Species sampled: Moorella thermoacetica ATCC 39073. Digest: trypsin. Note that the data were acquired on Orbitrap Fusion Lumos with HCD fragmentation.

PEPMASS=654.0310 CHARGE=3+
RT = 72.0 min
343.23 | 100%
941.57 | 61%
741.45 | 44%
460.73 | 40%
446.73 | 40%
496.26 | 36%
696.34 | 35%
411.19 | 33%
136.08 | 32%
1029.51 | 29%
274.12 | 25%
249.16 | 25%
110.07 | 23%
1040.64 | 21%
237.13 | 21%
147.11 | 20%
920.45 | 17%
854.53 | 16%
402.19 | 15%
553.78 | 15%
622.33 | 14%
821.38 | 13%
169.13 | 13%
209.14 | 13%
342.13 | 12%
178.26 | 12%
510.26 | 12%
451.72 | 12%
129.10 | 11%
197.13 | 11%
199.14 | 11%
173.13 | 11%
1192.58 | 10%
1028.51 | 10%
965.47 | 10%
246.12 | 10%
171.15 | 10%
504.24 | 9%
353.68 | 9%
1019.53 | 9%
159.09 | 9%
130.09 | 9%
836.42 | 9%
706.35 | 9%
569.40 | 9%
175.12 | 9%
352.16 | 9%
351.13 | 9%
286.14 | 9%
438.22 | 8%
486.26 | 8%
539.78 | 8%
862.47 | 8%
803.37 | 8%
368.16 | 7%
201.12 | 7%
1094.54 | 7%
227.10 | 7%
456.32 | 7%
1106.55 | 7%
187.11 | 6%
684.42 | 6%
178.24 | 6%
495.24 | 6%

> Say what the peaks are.
147.11  y1 +K
343.23  y3 +PV
456.32  y4 +I
569.40  y5 +I
684.42  y6 +D
741.45  y7 +G
854.53  y8 +I
941.57  y9 +S
1040.64  y10 +V
862.47  y16++
237.13  b2 +HV
352.16  b3 +D
706.35  b6 +KPE
353.68  b6++
821.38  b7 +D
411.19  b7++
920.45  b8 +V
460.73  b8++
510.26  b9++ +V
1106.55  b10 +S
553.78  b10++
696.34  b13++ +IGD
129.10  y1-H2O
130.09  y1-NH3
803.37  b7-H2O
402.19  b7-H2O++
451.72  b8-H2O++
209.14  a2
169.13  internal PV-CO
171.15  internal VV-CO
173.13  internal SI-CO
187.11  internal VS
197.13  internal PV
199.14  internal VV
201.12  internal SI
227.10  internal PE
286.14  internal IGD
342.13  internal PED
110.07  imm H

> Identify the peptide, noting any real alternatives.
1. HVDKPEDVVSIGDIIPVK: 0.99

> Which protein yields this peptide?
4-hydroxy-3-methylbut-2-enyl diphosphate reductase (ispH, Q2RIU7), residues 659 to 676; number of other genes with the same peptide: 1.

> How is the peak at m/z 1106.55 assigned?
The ion at m/z 1106.55 is b10, corresponding to the first 10 residues (HVDKPEDVVS), charge 1+.

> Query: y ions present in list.
y1, y3, y4, y5, y6, y7, y8, y9, y10 and y16.

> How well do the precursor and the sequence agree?
Error +1.8 ppm vs. calculated m/z 654.0298.